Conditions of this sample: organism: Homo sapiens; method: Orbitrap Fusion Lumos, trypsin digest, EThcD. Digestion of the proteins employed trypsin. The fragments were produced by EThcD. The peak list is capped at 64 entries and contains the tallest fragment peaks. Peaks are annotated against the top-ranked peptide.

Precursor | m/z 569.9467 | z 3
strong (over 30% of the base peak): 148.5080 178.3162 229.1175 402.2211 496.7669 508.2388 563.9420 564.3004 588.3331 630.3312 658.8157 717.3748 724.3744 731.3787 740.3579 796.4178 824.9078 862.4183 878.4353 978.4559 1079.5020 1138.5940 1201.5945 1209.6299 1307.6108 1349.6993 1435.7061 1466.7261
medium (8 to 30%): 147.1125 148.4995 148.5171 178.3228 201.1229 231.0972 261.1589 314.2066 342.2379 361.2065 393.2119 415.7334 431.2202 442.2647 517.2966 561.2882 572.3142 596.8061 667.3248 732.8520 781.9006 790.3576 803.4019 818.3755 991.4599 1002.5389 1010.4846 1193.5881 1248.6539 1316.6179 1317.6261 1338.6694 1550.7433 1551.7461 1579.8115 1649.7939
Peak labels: 878.4353 = y7 | 740.3579 = y12^2+ | 402.2211 = z3 +KDR | 630.3312 = z5 +LD | 731.3787 = z6 +T | 862.4183 = z7 +M | 991.4599 = z8 +E | 1201.5945 = z10 +LP | 1316.6179 = z11 +D | 658.8157 = z11^2+ | 229.1175 = b2 +LD | 393.2119 = c3 +LDF | 508.2388 = c4 +D | 978.4559 = c8 | 1079.5020 = c9 +T | 1307.6108 = c11 +LD | 1435.7061 = c12 +K | 1550.7433 = c13 +D | 1317.6261 = z11+H | 201.1229 = a2 | 563.9420 = p-H2O^3+ | 1551.7461 = c13 isotope
Sequences that fit:
- LDFDLPEMTLDKDR (confidence 0.99)
Mods: none | Formula: C74H118N18O26S | Monoisotopic mass: 1706.8185 Da | Mass error: -0.2 ppm | Intensity explained: 42% | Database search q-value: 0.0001 | Measured neutral mass: 1706.818 Da
Likely also present: TELTVYTALEAEQLK (3+), giving 147.1125 = y1 | 231.0972 = b2 | 517.2966 = y4 | 588.3331 = y5 | 717.3748 = y6 | 1002.5389 = y9